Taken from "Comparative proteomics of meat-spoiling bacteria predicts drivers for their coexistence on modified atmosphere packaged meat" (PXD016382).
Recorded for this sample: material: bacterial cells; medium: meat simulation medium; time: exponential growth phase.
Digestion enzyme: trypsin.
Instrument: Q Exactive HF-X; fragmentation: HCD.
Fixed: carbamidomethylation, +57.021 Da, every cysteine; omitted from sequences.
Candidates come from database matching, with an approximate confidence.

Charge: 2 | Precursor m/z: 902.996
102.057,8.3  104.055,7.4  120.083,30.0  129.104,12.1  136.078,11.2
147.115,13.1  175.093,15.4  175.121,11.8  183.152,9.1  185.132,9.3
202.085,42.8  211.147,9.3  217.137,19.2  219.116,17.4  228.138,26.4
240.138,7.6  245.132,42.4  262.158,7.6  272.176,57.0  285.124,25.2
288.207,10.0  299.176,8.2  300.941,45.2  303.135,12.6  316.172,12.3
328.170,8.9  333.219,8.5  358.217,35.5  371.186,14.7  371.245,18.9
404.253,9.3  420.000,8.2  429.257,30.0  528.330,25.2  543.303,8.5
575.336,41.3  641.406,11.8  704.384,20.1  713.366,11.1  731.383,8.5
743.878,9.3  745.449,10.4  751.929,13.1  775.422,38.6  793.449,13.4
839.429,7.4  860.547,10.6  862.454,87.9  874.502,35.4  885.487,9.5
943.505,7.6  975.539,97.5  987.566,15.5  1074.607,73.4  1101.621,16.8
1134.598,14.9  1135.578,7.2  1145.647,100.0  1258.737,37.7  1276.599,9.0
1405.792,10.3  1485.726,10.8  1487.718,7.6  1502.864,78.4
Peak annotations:
  175.121 y1 +R
  272.176 y2 +P
  371.245 y3 +V
  575.336 y5 +GF
  704.384 y6 +E
  775.422 y7 +A
  862.454 y8 +S
  975.539 y9 +L
  1074.607 y10 +V
  1145.647 y11 +A
  1258.737 y12 +L
  1502.864 y14 +PF
  751.929 y14^2
  202.085 b2 +NS
  303.135 b3 +T
  731.383 b7
  793.449 y15-H2O^2
  285.124 b3-H2O
  713.366 b7-H2O
  185.132 int. LA
  217.137 int. PF-CO
  245.132 int. PF
  358.217 int. PFL
  429.257 int. PFLA
  102.057 immonium E
  120.083 immonium F
Candidates, best first:
1) NSTPFLAVLSAEGFVPR	0.99
Chemical formula: C83H129N21O24
Monoisotopic mass: 1803.9519 Da
Matched intensity: 66%
Bond coverage: 13 of 16
Measured neutral mass: 1803.977 Da
Residues the ladder does not order: N1-S2, P4-F5, G13-F14